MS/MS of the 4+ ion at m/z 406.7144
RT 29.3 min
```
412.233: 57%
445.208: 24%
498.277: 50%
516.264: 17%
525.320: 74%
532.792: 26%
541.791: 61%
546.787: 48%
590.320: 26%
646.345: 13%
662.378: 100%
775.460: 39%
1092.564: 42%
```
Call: FAPEPSGYLHIGHAK
Match confidence: 99%
Error: +4.9 ppm
Explained intensity: 79%
Cleavages seen: 7 of 14
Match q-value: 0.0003
Order not shown by the fragments: F1-E4, G7-Y8, G12-K15
Assignments:
- 412.233: y(4)
- 525.320: y(5)
- 662.378: y(6)
- 775.460: y(7)
- 498.277: y(9)^2
- 541.791: y(10)^2
- 590.320: y(11)^2
- 445.208: b(4)
- 532.792: y(10)-H2O^2

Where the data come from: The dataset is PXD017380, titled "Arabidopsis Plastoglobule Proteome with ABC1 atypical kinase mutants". Species of origin: Arabidopsis thaliana. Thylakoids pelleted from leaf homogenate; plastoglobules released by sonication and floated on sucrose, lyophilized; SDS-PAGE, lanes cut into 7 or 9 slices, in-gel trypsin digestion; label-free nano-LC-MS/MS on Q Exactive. Recorded for this sample: strain: Col-0; time: 2.5 weeks growth; medium: soil, 16 hour photoperiod. Cleaved with trypsin. The mass spectrometer was Q Exactive.